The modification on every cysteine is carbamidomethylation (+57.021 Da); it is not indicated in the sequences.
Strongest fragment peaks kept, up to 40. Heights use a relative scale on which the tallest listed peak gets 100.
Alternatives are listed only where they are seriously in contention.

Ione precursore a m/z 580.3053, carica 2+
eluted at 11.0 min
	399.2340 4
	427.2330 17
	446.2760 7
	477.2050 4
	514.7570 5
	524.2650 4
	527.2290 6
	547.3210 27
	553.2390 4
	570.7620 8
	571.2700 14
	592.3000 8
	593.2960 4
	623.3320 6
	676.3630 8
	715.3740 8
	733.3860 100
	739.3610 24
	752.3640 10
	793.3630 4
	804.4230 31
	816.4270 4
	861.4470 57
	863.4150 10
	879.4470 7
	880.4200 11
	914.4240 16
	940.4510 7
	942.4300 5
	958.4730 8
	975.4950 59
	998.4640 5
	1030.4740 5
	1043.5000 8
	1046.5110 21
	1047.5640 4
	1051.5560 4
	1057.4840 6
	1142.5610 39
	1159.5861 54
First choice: LANGAGETSLAR
Conf.: 99%
Mods: none; Formula: C47H82N16O18; Calculated mass: 1158.5993 Da; Precursor error: -2.8 ppm; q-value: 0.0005; Precursor neutral mass: 1158.596 Da; Order not shown by the fragments: S9-R12
Interpreted peaks: 733.3860 is y7+, 975.4950 is y10+, 861.4470 is y9+, 804.4230 is y8+, 547.3210 is y5+, 1046.5110 is y11+, 427.2330 is b5+, 715.3740 is y7-H2O+, 676.3630 is y6+, 958.4730 is y10-NH3+, 446.2760 is y4+, 514.7570 is y11-H2O++, 399.2340 is a5+

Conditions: The specimen is from Phytophthora nicotianae. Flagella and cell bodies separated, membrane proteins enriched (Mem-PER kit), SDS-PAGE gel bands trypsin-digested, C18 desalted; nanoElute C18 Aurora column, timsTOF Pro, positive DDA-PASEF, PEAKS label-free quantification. Proteins were subjected to digestion with trypsin. Instrument for these spectra: timsTOF Pro.